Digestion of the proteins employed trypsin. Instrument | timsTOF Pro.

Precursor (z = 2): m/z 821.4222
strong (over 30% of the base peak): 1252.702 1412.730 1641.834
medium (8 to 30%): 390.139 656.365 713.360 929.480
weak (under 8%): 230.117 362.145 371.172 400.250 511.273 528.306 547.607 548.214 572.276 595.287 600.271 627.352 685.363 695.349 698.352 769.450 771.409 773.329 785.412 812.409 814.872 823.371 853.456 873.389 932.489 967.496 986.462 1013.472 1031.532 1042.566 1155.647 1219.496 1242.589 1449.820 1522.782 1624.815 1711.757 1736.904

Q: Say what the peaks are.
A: y4 400.250 | y5 528.306 | y6 656.365 | y7 769.450 | y8 929.480 | y9 1042.566 | y10 1155.647 | y11 1252.702 | y12 1412.730 | b2 230.117 | b3 390.139 | b5 600.271 | b6 713.360 | b7 873.389 | b8 986.462 | b10 1242.589 | y12-NH3 2+ 698.352 | b6-H2O 695.349 | a3 362.145 | a6 685.363 | precursor-H2O 2+ 812.409 | precursor 1641.834 | int C[+57.0215]PL 371.172

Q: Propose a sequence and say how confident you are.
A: TQC[+57.0215]PLIC[+57.0215]LQQPGVK
Match probability: 0.99

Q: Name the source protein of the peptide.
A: DUF7707 domain-containing protein (PDIGIT_LOCUS2005, A0A9W4U531), residues 43 to 56.